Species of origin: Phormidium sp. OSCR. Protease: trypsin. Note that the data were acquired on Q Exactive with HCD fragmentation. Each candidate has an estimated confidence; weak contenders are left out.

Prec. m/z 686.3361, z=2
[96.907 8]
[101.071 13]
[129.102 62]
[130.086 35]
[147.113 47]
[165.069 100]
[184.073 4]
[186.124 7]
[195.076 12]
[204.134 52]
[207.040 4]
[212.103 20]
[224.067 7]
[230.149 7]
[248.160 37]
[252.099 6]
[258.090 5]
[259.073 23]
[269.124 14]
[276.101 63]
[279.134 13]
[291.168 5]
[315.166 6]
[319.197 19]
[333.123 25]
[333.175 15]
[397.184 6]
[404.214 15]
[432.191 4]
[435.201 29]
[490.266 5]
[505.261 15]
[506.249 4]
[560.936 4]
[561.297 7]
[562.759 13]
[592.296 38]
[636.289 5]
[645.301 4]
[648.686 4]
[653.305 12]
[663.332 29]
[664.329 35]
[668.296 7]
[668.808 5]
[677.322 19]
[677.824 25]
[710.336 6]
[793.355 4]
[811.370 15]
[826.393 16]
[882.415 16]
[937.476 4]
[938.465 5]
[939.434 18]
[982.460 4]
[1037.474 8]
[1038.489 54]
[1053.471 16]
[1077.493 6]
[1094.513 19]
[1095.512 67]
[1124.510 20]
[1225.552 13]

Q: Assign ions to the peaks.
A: 129.102 is y1-H2O; 130.086 is y1-NH3; 147.113 is y1; 230.149 is y2-H2O; 248.160 is y2; 319.197 is y3; 397.184 is b7-H2O 2+; 435.201 is b3; 490.266 is y5; 561.297 is y6; 562.759 is b11 2+; 636.289 is b5-NH3; 653.305 is b5; 677.322 is parent-H2O 2+; 677.824 is parent-NH3 2+; 710.336 is b6; 793.355 is b7-H2O; 811.370 is b7; 882.415 is b8; 937.476 is y10; 939.434 is b9; 1053.471 is b10; 1124.510 is b11; 1225.552 is b12

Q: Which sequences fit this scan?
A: RYDAFGTAGNATK
Reliability: very high, 99%

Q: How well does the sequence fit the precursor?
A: Theoretical m/z = 686.3362, thus error = -0.2 ppm.